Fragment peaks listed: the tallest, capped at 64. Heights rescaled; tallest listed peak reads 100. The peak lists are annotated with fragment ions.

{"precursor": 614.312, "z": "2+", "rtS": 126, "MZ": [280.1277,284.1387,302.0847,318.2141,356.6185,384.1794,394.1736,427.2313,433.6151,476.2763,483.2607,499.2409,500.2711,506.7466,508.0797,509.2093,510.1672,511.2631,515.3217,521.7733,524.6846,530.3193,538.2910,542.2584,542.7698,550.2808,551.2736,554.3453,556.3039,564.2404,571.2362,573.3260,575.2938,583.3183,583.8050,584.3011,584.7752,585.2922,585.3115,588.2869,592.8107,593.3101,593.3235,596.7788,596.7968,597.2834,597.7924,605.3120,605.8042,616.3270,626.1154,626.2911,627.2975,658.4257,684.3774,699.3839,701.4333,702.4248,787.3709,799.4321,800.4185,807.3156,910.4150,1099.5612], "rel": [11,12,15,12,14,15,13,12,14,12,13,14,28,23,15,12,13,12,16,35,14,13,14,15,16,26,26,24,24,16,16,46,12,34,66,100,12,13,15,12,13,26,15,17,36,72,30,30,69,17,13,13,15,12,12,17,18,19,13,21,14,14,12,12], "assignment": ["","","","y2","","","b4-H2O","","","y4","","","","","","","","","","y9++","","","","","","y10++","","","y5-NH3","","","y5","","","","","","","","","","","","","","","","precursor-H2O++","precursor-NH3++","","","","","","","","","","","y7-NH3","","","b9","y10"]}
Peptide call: QGPEDKPASK[Carbamyl]K, probability 75%; alternatively QGPEDKPASKK[Carbamyl], probability 15%
Same sequence; the site is what is uncertain.

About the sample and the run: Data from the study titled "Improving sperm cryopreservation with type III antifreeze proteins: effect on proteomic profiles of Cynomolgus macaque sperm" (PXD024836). Sample details: organism: Macaca fascicularis; material: sperm. Protein digestion was performed with trypsin. Instrument for these spectra: timsTOF Pro.